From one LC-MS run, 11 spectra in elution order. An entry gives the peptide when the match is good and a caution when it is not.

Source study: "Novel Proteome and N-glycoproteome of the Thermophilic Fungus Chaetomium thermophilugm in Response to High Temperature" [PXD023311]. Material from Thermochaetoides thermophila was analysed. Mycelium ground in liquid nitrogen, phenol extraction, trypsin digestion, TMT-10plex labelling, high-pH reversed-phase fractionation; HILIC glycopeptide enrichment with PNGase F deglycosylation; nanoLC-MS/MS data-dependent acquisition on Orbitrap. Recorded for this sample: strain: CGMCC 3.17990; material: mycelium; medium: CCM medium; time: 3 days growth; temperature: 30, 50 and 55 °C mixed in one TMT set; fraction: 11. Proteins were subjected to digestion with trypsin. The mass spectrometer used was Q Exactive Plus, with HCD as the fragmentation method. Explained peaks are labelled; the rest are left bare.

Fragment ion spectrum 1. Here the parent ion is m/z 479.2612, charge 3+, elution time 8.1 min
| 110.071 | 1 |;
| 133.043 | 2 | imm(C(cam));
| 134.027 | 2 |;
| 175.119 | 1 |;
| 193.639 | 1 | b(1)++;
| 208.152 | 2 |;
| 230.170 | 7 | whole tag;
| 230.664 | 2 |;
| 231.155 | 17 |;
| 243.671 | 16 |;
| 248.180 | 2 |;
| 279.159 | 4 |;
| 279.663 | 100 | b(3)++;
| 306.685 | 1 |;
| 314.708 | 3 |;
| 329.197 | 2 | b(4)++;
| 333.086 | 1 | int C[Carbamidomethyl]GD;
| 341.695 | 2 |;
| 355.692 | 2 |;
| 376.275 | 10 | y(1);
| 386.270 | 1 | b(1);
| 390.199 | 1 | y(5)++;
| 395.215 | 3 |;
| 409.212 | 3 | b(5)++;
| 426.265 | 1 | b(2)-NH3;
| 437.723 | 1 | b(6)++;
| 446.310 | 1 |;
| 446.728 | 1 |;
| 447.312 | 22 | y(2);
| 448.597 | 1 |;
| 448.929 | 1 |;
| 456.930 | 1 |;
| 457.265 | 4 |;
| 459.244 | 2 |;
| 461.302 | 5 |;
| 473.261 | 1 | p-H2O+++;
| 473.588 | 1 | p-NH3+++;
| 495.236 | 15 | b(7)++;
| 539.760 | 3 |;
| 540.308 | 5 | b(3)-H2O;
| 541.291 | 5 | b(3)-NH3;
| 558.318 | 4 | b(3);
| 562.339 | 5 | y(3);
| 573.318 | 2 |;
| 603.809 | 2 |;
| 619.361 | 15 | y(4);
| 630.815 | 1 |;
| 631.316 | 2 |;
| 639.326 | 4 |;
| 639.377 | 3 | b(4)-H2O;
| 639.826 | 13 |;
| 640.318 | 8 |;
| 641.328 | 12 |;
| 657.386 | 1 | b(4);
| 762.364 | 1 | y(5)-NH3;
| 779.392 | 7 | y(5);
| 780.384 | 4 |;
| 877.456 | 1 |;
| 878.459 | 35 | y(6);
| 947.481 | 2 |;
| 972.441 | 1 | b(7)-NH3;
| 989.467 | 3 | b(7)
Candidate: [TMT6plex]-RGN[Deamidated]VC[Carbamidomethyl]GDAK[TMT6plex]
Match confidence: very high
PTMs: a TMT 6/10/11-plex tag on the N-terminus, deamidation on N3, carbamidomethylation on C5 and a TMT 6/10/11-plex tag on K9; Order not shown by the fragments: G2-N3

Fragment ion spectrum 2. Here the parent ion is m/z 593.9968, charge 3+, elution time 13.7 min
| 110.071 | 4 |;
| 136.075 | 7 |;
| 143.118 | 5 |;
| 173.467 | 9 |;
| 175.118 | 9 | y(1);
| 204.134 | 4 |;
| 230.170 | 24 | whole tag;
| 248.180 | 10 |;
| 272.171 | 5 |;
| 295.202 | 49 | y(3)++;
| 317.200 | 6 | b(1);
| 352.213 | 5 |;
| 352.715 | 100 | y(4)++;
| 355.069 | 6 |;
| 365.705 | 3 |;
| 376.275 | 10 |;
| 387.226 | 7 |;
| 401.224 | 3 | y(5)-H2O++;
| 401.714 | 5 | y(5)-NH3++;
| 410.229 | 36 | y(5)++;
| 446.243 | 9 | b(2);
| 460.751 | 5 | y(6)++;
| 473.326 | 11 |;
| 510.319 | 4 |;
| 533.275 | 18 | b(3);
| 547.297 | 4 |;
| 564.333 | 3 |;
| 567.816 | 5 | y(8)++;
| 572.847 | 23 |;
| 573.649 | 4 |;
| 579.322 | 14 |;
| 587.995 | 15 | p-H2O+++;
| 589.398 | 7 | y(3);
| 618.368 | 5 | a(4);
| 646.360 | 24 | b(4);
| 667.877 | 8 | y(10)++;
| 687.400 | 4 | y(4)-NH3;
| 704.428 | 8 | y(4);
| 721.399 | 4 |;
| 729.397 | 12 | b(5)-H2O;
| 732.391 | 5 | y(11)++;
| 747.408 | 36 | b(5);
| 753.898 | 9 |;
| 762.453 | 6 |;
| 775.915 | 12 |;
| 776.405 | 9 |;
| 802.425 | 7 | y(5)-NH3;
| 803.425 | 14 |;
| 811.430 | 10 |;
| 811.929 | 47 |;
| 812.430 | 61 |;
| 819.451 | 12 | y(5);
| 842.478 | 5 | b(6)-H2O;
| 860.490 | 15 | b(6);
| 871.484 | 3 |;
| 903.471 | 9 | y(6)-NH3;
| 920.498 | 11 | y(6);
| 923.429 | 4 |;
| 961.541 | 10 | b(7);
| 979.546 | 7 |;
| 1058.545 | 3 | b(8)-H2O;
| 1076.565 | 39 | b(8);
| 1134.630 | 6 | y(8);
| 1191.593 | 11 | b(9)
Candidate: [TMT6plex]-SESITITN[Deamidated]DK[TMT6plex]GR
Match confidence: very high
PTMs: a TMT 6/10/11-plex tag on the N-terminus, deamidation on N8 and a TMT 6/10/11-plex tag on K10; Order not shown by the fragments: K10-G11

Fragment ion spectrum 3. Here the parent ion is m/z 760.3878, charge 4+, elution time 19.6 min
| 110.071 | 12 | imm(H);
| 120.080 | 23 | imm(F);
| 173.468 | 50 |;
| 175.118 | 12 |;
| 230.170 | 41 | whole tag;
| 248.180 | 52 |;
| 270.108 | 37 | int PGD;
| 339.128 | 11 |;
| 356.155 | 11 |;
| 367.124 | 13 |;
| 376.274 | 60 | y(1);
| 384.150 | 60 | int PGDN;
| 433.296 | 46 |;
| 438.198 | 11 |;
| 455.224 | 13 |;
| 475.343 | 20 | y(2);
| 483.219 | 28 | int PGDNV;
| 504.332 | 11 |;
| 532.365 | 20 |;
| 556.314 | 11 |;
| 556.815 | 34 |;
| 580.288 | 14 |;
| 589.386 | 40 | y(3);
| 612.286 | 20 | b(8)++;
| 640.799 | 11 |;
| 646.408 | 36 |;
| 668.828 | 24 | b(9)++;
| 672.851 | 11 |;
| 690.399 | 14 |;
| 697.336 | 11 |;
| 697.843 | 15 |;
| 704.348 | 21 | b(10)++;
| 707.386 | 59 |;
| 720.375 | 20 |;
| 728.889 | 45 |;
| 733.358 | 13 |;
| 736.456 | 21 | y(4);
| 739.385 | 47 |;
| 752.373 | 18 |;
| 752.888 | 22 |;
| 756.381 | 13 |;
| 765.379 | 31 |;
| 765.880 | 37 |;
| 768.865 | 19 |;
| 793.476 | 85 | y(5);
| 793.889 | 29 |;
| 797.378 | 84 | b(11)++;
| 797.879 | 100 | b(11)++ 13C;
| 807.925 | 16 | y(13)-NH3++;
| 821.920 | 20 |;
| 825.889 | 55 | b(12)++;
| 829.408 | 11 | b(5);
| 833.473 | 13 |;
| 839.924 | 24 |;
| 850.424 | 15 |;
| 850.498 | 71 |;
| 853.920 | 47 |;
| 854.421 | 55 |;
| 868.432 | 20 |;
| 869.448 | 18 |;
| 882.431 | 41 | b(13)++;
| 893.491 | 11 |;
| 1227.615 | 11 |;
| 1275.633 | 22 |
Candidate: [TMT6plex]-SVEM[Oxidation]HHEQLAE[Carbamidomethyl]GLPGDNVGFNVK[TMT6plex]
Match confidence: low
Also possible: [TMT6plex]-SVEM[Oxidation]HHEQLAEGLPGD[Carbamidomethyl]NVGFNVK[TMT6plex] (very low)
The peaks do not settle the modification site.

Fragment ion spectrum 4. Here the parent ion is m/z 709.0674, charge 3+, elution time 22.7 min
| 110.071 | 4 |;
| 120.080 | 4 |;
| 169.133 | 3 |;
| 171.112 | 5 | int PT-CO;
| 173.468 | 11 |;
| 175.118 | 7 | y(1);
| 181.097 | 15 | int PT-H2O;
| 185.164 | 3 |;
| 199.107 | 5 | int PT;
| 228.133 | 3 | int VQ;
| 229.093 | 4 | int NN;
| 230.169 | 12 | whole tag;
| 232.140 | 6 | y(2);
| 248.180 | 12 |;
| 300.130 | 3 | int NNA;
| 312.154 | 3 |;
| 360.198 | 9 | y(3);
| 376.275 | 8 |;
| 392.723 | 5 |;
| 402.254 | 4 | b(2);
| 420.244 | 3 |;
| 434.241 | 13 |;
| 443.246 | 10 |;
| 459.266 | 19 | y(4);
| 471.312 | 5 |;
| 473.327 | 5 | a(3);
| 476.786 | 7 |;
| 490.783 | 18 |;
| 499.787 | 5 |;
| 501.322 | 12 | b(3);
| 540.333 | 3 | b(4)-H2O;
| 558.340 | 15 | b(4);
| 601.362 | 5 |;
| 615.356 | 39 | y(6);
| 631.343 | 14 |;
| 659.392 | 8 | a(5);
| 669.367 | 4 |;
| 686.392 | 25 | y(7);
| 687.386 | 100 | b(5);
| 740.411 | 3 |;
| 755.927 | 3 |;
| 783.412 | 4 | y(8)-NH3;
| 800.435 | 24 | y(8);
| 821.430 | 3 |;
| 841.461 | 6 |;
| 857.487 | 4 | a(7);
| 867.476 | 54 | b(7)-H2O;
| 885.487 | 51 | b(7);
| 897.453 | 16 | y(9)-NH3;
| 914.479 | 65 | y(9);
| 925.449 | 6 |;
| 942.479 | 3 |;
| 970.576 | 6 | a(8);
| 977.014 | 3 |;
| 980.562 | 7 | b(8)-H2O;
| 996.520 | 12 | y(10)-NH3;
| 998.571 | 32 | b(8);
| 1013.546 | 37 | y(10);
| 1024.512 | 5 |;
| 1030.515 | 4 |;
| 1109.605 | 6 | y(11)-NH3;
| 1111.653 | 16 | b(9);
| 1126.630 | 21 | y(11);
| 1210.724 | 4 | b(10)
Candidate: [TMT6plex]-ATVGEPTILVNNAGVVQGR via the M+1 peak
Match confidence: very high
PTMs: a TMT 6/10/11-plex tag on the N-terminus; Order not shown by the fragments: A1-T2, P6-T7, G14-V15

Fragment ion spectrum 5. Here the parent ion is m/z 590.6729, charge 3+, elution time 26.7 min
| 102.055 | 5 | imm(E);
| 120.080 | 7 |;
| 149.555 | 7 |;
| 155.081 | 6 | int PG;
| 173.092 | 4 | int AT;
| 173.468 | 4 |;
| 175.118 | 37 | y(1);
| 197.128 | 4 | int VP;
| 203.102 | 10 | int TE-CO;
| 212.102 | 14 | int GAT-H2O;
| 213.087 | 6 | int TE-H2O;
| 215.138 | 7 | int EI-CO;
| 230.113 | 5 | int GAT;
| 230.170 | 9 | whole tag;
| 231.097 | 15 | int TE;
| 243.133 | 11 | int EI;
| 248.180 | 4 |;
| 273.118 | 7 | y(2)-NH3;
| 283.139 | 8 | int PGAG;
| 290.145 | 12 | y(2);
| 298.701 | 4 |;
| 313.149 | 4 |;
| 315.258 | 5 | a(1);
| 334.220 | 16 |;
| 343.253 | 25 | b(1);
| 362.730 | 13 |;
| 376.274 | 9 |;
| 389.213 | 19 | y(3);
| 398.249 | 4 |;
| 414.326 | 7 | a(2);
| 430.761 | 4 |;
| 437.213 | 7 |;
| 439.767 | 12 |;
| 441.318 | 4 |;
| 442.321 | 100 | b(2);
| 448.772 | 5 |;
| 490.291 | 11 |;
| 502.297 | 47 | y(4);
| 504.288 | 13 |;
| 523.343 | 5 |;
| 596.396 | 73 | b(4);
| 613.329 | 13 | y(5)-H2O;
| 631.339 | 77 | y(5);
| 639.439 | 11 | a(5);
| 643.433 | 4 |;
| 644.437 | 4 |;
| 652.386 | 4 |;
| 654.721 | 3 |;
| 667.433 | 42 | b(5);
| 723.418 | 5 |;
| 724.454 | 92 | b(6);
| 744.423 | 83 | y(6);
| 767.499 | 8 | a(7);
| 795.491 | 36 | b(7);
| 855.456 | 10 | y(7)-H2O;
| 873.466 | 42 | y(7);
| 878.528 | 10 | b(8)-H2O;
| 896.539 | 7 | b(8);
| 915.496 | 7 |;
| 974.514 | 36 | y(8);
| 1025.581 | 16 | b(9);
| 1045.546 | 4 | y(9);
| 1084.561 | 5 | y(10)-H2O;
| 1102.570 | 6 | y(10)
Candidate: [TMT6plex]-LVPGAGATEIELVDR via the M+1 peak
Match confidence: very high
PTMs: a TMT 6/10/11-plex tag on the N-terminus; Order not shown by the fragments: P3-G4

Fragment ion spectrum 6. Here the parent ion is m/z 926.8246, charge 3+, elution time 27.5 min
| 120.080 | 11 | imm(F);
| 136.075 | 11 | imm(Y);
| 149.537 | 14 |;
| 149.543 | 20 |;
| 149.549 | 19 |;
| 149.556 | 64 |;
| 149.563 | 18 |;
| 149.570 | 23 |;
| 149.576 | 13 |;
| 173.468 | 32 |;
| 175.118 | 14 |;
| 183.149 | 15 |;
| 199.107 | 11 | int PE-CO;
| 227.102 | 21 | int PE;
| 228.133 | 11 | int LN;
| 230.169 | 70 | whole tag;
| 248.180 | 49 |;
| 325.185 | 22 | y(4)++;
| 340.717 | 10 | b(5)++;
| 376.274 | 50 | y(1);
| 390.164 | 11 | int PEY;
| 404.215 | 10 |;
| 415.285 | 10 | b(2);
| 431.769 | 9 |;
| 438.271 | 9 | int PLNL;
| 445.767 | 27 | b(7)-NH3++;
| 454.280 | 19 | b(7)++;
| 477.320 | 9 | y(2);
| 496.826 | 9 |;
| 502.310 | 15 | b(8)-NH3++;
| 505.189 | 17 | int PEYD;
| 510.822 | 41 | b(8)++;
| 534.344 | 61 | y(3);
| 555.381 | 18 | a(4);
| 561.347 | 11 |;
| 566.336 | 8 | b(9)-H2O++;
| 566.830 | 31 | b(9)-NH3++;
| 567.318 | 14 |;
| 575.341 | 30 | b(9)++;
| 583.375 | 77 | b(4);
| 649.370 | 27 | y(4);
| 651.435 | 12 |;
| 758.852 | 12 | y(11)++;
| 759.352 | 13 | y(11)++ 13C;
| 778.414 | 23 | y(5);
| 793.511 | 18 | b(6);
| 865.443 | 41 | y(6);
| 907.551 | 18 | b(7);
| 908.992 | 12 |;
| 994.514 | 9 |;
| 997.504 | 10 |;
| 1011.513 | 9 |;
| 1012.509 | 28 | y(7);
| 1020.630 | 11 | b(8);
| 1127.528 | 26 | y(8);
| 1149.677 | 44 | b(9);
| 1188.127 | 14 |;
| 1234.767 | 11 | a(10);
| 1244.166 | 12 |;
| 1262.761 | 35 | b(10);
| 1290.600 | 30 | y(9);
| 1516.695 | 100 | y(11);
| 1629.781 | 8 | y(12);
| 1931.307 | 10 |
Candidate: K[TMT6plex]GPAPLNLEIPEYDFSEDGTK[TMT6plex]
Match confidence: high
Also possible: [TMT6plex]-KGPAPLNLEIPEYDFSEDGTK[TMT6plex] (very low)
The peaks do not settle the modification site.
PTMs: a TMT 6/10/11-plex tag on K1 and a TMT 6/10/11-plex tag on K21; Order not shown by the fragments: K1-G2, P3-A4, P11-E12

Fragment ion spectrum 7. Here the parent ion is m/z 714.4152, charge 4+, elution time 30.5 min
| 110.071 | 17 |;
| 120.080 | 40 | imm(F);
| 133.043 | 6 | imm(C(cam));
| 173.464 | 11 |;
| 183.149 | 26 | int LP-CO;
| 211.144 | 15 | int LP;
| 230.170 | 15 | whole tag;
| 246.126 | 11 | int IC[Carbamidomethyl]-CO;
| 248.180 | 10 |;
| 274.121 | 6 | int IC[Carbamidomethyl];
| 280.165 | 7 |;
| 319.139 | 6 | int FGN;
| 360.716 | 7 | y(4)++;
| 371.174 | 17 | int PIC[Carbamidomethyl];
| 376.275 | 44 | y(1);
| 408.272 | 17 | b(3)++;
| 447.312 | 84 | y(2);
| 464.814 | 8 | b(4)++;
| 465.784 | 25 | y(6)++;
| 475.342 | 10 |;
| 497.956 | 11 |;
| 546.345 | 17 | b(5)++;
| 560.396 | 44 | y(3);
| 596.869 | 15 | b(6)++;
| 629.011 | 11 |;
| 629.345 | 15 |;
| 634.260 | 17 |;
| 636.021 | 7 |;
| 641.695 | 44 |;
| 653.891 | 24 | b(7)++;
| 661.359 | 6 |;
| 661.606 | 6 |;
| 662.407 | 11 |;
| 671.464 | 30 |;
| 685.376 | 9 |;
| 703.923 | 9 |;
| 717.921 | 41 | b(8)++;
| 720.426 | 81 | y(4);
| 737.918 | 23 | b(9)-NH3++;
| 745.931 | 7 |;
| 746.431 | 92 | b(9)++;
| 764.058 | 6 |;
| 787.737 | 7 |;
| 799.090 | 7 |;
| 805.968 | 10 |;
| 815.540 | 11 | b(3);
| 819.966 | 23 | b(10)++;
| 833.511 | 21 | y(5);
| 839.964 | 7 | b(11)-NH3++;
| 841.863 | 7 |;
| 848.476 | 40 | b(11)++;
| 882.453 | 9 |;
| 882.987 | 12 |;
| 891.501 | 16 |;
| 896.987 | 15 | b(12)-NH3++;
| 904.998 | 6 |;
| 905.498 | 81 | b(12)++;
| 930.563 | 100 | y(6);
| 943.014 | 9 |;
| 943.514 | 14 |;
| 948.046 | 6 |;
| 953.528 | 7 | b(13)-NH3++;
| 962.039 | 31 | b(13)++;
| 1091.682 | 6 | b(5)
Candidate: [TMT6plex]-K[TMT6plex]IDLYTNQGFGNLPIC[Carbamidomethyl]IAK[TMT6plex] via the M+2 peak
Match confidence: very high
PTMs: a TMT 6/10/11-plex tag on the N-terminus, a TMT 6/10/11-plex tag on K1, carbamidomethylation on C16 and a TMT 6/10/11-plex tag on K19; Order not shown by the fragments: K1-D3

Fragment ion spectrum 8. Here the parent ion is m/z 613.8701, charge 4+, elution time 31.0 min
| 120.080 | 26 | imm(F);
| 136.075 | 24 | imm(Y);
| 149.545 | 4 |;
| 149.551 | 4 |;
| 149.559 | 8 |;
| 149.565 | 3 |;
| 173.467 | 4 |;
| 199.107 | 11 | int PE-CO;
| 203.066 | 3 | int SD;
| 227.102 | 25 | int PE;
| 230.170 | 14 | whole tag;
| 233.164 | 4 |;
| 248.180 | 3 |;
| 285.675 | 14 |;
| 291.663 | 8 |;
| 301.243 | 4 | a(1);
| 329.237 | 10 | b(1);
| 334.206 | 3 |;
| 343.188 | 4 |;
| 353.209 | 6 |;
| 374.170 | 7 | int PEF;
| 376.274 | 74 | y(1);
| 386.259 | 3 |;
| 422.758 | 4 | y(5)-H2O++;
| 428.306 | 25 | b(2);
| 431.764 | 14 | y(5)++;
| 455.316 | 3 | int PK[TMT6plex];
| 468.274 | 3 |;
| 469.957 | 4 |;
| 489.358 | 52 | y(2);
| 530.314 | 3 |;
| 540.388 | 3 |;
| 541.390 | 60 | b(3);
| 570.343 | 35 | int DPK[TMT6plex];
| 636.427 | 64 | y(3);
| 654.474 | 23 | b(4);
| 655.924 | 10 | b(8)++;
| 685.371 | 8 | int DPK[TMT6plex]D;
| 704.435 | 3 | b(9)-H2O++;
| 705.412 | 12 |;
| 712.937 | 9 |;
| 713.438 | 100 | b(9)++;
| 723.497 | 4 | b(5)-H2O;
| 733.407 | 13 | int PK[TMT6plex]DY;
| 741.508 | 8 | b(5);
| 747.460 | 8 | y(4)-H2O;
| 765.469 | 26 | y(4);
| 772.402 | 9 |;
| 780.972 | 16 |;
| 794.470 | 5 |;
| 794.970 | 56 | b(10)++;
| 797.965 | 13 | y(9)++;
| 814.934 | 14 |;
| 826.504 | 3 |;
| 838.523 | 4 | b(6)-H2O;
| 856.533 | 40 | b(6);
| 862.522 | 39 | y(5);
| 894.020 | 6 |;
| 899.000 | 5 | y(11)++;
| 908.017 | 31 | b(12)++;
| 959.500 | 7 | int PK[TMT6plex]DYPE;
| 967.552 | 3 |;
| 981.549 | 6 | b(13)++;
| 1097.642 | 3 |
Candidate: [TMT6plex]-VVILSDPK[TMT6plex]DYPEFLK[TMT6plex] via the M+2 peak
Match confidence: very high
PTMs: a TMT 6/10/11-plex tag on the N-terminus, a TMT 6/10/11-plex tag on K8 and a TMT 6/10/11-plex tag on K15; Order not shown by the fragments: P7-K8

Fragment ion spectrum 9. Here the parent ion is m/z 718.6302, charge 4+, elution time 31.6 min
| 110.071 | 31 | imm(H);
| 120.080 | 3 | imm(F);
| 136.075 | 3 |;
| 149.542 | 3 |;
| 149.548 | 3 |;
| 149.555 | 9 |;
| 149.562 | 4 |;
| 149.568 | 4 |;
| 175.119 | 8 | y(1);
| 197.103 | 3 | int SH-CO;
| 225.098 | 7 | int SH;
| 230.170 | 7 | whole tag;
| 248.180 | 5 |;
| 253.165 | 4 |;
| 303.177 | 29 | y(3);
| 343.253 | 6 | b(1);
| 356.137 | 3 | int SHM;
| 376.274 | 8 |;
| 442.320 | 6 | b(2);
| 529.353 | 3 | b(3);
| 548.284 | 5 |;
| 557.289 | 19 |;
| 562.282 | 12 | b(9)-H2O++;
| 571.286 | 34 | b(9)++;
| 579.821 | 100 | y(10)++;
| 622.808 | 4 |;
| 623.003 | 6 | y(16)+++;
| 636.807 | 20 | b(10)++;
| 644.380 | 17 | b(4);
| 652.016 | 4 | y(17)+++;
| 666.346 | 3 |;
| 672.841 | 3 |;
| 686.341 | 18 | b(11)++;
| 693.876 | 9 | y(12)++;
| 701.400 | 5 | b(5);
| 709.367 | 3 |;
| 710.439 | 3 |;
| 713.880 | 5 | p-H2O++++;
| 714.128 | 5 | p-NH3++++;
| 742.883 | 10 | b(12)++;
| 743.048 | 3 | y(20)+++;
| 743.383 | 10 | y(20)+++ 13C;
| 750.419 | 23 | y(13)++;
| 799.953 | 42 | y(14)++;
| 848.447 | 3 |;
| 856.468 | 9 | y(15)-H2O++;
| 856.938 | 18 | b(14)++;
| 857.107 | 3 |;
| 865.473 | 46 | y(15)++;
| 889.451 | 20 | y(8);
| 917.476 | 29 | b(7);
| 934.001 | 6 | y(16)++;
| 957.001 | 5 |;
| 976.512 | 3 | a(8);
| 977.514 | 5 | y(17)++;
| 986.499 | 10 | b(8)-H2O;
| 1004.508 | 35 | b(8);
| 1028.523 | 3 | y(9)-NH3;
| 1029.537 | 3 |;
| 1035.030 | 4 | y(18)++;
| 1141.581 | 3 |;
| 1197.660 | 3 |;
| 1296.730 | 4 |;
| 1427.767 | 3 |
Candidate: [TMT6plex]-LVSDGTDSHMVLLDLRPFNLDGAR via the M+1 peak
Match confidence: very high
PTMs: a TMT 6/10/11-plex tag on the N-terminus; Order not shown by the fragments: L13-D14, L15-R16, P17-D21, G22-A23

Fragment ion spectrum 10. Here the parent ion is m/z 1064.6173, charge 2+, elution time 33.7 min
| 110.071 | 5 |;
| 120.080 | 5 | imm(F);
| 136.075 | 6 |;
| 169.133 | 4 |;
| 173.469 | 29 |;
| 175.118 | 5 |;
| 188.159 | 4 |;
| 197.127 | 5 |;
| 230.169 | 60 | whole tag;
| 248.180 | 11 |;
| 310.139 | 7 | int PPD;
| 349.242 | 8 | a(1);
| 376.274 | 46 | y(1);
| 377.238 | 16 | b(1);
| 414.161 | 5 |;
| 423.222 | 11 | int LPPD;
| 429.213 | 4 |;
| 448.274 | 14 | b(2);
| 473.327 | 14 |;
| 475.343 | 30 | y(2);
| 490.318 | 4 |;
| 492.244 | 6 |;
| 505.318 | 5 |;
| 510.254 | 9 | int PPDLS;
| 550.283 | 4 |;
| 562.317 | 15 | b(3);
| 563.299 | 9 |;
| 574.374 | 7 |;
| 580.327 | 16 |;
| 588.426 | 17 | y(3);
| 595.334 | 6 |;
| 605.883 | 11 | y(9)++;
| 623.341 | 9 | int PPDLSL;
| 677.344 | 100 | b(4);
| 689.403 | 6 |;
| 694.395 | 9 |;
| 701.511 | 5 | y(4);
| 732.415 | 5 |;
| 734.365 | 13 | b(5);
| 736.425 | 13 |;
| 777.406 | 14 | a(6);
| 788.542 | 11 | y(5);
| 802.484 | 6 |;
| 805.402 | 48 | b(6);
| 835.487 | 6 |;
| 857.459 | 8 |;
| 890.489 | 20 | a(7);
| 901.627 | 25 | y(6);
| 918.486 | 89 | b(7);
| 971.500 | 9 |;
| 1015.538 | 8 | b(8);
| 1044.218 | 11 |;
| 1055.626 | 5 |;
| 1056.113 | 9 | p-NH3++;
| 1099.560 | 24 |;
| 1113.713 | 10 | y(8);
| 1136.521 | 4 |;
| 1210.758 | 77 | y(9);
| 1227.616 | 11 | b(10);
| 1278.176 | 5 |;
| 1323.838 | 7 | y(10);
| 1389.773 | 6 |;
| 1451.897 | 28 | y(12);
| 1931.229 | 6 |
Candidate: [TMT6plex]-FANN[Deamidated]GALPPDLSLIVK[TMT6plex]
Match confidence: very high
PTMs: a TMT 6/10/11-plex tag on the N-terminus, deamidation on N4 and a TMT 6/10/11-plex tag on K16; Order not shown by the fragments: P9-D10

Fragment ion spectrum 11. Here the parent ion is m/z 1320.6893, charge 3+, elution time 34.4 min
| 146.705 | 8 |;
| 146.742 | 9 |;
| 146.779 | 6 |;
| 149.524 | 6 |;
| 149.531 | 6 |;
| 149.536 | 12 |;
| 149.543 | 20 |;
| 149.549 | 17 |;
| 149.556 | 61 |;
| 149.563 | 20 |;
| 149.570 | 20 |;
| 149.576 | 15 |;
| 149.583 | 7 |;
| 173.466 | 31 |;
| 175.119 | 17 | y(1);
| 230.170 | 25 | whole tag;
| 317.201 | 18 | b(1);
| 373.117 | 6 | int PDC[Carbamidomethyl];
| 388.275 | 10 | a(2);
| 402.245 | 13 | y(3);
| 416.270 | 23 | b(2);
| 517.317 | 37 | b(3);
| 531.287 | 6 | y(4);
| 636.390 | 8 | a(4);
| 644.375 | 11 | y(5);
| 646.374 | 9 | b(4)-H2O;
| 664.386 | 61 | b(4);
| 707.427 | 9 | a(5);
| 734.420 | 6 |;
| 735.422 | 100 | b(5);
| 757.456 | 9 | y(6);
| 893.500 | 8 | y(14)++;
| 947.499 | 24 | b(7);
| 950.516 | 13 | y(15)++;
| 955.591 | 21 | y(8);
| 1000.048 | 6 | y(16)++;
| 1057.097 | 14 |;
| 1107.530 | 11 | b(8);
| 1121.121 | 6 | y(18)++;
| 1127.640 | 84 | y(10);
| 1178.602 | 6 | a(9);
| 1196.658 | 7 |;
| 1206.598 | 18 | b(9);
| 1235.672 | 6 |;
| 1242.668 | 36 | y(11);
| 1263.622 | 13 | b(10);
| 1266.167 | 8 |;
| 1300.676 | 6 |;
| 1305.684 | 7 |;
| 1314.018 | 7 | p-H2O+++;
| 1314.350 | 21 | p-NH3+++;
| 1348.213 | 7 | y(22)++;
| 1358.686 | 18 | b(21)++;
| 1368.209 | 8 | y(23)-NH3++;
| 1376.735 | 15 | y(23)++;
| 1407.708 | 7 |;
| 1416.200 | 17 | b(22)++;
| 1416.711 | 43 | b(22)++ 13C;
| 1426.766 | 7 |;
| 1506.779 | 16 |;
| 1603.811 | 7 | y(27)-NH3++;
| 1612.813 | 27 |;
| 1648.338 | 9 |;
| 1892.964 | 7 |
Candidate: [TMT6plex]-SVTFAPDC[Carbamidomethyl]VGPEVEEIVNK[TMT6plex]ADN[Deamidated]GDVVLLENLR via the M+2 peak
Match confidence: high
PTMs: a TMT 6/10/11-plex tag on the N-terminus, carbamidomethylation on C8, a TMT 6/10/11-plex tag on K19 and deamidation on N22; Order not shown by the fragments: P6-D7, P11-E14, E15-I16, K19-D21, G23-D24, N30-L31